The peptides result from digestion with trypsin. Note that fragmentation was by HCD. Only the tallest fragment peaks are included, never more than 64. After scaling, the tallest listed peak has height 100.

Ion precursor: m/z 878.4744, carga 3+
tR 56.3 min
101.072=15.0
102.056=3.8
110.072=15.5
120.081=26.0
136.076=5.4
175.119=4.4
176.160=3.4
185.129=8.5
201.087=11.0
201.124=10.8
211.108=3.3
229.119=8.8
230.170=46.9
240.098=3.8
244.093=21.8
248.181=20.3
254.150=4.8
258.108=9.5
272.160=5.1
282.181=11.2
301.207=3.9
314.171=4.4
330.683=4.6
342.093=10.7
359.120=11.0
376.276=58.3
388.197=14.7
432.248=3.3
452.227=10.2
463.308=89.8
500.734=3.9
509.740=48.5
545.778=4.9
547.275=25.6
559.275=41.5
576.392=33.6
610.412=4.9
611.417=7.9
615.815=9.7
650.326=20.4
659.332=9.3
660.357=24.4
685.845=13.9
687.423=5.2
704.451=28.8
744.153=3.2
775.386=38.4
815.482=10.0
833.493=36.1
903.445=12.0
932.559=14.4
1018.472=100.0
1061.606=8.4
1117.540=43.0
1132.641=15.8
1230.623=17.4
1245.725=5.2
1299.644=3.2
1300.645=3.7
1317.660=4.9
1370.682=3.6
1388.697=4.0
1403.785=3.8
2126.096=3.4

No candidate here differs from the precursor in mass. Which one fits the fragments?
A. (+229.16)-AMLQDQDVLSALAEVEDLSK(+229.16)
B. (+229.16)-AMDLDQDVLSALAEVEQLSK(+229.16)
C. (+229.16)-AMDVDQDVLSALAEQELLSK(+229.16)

B - (+229.16)-AMDLDQDVLSALAEVEQLSK(+229.16). Ion types: b and y; matched: 5 for A, 21 for B and 7 for C.

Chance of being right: 99%
Fragment matches:
b7	1018.472
y2	463.308
y1	376.276
tag ion	230.170
b8	1117.540
b5	775.386
y5	833.493
y3	576.392
y4	704.451
b3	547.275
b4	660.357
DQ internal	244.093
b9	1230.623
y8	1132.641
immonium Q	101.072
y6	932.559
b6	903.445
AE internal	201.087
DQD internal	359.120
LS internal	201.124
y5-H2O	815.482
EQ internal	258.108
DL internal	229.119
AL internal	185.129
y7	1061.606
y4-NH3	687.423
y9	1245.725
LSA internal	272.160
b10	1317.660
LSA-H2O internal	254.150
LAE internal	314.171
b11	1388.697
b1	301.207
EQ-H2O internal	240.098
immonium E	102.056
y11	1403.785
b10-H2O iso1	1300.645
b11-H2O	1370.682
b2	432.248
b10-H2O	1299.644